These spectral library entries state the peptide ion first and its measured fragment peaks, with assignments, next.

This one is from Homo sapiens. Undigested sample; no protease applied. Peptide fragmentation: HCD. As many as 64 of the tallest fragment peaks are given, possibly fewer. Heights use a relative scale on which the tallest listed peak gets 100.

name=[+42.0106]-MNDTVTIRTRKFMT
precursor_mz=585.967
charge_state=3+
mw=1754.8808
peak_mz;rel. int. (%);Ion
1661.866;6;
1618.546;7;
1585.393;5;
1515.783;5;
1235.694;5;y10-NH3
1136.632;13;y9-NH3
1035.579;8;y8-NH3
983.605;7;
922.495;7;y7-NH3
916.571;10;
879.568;5;
831.497;4;
797.414;9;
791.923;85;y13++
783.411;56;y6
782.922;7;y13-H2O++
775.405;11;
774.903;10;
769.913;10;
761.419;13;
760.924;10;
752.910;10;
741.395;15;
734.897;35;y12++
732.885;14;
726.392;10;y12-NH3++
718.898;11;
717.883;5;
684.370;8;
677.386;52;y11++
668.882;9;y11-NH3++
658.359;9;
657.847;4;
655.379;5;
646.868;6;
646.390;6;
626.859;19;y10++
603.125;5;
577.834;10;
577.320;17;y9++
526.802;5;y8++
451.144;5;
394.242;16;
351.715;10;
338.705;24;
331.124;9;internal-NDT
329.701;10;
325.701;22;
316.693;9;
313.112;8;internal-NDT-H2O
312.690;4;
283.172;9;
270.164;14;
248.151;7;
230.077;16;internal-ND
201.123;7;internal-TV
184.072;4;
174.059;31;b1
173.128;11;internal-TV-CO
146.064;100;a1
129.102;7;
120.081;13;imm. F
120.065;9;y1
104.053;100;imm. M
//
ID confidence: 99%